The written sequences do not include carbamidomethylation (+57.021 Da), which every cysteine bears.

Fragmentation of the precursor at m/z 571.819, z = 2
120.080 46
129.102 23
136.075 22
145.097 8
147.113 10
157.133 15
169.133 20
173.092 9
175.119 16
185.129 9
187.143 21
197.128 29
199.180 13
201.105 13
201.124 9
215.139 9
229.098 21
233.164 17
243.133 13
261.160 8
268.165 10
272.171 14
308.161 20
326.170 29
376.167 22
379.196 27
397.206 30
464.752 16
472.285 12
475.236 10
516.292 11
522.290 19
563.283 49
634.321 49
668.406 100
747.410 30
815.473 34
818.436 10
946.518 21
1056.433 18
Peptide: VPMFPVPISR
Confidence: very high, 99%
Mods: none | Chemical formula: C54H87N13O12S | Matched intensity: 40% | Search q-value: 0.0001
Peak labels:
120.080 46 Imm-F
129.102 23 ?
136.075 22 ?
145.097 8 ?
147.113 10 ?
157.133 15 ?
169.133 20 a2
173.092 9 ?
175.119 16 y1
185.129 9 ?
187.143 21 ?
197.128 29 b2
199.180 13 ?
201.105 13 ?
201.124 9 ?
215.139 9 ?
229.098 21 ?
233.164 17 ?
243.133 13 ?
261.160 8 ?
268.165 10 ?
272.171 14 ?
308.161 20 ?
326.170 29 ?
376.167 22 internal PMF
379.196 27 ?
397.206 30 ?
464.752 16 y8-H2O++
472.285 12 y4
475.236 10 b4
516.292 11 ?
522.290 19 y9++
563.283 49 ?
634.321 49 ?
668.406 100 y6
747.410 30 ?
815.473 34 y7
818.436 10 ?
946.518 21 y8
1056.433 18 ?

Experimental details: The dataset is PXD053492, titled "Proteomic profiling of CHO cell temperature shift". Source organism: Cricetulus griseus. Enzyme: trypsin. For these measurements the instrument was Orbitrap Eclipse and fragmentation was done by HCD.